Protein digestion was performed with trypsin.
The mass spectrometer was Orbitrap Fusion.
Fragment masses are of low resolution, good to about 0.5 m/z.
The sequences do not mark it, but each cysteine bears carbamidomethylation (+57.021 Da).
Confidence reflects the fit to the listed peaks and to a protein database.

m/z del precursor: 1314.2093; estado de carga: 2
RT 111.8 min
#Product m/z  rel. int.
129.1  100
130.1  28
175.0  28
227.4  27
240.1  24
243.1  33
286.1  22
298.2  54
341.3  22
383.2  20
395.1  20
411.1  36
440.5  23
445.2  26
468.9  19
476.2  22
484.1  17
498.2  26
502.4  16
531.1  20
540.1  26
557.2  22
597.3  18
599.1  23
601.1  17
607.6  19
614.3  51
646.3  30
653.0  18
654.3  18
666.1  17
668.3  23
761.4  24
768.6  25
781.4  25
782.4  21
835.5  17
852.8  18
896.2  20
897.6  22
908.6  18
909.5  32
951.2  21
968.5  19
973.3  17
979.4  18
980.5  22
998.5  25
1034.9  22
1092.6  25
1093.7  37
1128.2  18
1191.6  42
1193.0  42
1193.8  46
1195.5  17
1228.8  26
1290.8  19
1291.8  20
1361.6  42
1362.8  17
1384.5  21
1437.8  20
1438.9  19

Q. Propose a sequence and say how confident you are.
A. LEKPEAIENLEAVVLAFDAVMVAR
Match confidence: 0.99
Close rivals: n/a

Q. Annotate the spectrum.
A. 175.0 y1, 243.1 b2, 476.2 y4, 557.2 y5-18, 597.3 b5, 646.3 y6, 668.3 b6, 761.4 y7, 768.6 b14^2+, 781.4 b7, 908.6 y8, 979.4 y9, 980.5 y18^2+, 1092.6 y10, 1191.6 y11, 1193.0 y22^2+, 1290.8 y12, 1291.8 y12 isotope, 1361.6 y13, 1362.8 y13 isotope

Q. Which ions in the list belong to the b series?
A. b2, b5, b6, b7 and b14.